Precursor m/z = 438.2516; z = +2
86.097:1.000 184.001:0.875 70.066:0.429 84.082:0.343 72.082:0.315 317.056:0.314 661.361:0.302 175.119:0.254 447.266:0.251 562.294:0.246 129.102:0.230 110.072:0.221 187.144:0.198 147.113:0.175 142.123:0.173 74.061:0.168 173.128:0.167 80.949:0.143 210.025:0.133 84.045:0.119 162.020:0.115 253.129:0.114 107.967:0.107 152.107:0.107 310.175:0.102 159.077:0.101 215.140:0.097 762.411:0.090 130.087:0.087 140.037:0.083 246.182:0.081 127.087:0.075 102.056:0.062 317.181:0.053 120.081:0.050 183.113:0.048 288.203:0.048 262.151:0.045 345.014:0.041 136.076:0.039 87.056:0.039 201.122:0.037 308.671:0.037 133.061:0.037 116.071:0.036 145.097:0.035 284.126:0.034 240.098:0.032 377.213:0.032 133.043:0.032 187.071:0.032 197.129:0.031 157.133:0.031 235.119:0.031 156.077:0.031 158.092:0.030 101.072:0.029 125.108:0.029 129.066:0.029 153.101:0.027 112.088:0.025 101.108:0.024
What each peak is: 175.119 y1, 262.151 y2, 562.294 y5, 661.361 y6, 762.411 y7, 215.140 b2, 158.092 y1-NH3, 197.129 b2-H2O, 187.144 a2, 72.082 imm(V), 74.061 imm(T), 86.097 imm(L/I), 87.056 imm(N), 112.088 imm(R-NH3)
Proposed peptide: ITVNSVSR - 98%
PTMs: none
Elemental formula: C36H66N12O13
Monoisotopic mass: 874.4872 Da
Cleavages seen: 5 of 7
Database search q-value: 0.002
Source protein: Fc receptor-like protein 3 (FCRL3, Q96P31)
Location: 149-156
Species: Homo sapiens
Precursor neutral mass: 874.489 Da

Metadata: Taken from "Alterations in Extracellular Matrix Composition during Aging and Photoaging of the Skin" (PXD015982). The sample was obtained from Homo sapiens. The study examines how intrinsic aging and photoaging change the proteomic composition of the human dermal extracellular matrix. Skin from six donors in two groups (likely young and aged) was sampled at the hip, the inner arm (sun-protected) and the forearm (sun-exposed). Each sample was split into sequential cellular, soluble ECM and insoluble ECM fractions, which were analysed separately. The sample: material: skin, hip; extract: cellular fraction (NaCl/CHAPS). Proteolysis was carried out with trypsin. What were the spectra measured on? LTQ Orbitrap Velos.